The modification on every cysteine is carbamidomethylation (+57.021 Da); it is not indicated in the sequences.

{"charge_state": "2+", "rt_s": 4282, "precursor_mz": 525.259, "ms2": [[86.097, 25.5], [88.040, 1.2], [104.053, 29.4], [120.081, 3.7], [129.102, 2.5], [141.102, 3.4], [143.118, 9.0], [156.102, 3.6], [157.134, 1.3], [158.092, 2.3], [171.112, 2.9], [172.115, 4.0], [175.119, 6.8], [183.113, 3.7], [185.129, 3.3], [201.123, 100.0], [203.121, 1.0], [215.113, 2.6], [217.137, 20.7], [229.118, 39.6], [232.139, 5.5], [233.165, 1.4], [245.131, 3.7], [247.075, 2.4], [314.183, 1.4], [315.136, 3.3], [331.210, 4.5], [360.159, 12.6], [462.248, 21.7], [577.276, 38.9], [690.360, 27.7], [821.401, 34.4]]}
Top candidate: DIMIDMVGR
P(correct): 0.85
Alternatives: DLMLDMVGR, 0.10
Elemental formula: C43H76N12O14S2
Share of listed intensity explained: 90%
Bond coverage: 7 of 8
Measured neutral mass: 1048.503 Da
Residues whose order the peaks leave open: D1-I2
Fragment annotation for the leading candidate:
86.10: immonium L/I
88.04: a1
104.05: immonium M
158.09: y1-NH3
175.12: y1
201.12: a2
215.11: y2-NH3
217.14: int. IM-CO
229.12: b2
232.14: y2
245.13: int. IM
247.08: int. DM
314.18: y3-NH3
331.21: y3
360.16: b3
462.25: y4
577.28: y5
690.36: y6
821.40: y7

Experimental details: The sample was prepared from Microbacterium sp. Sample details: strain: HG3. Digestion protease: trypsin. Measured on Q Exactive HF.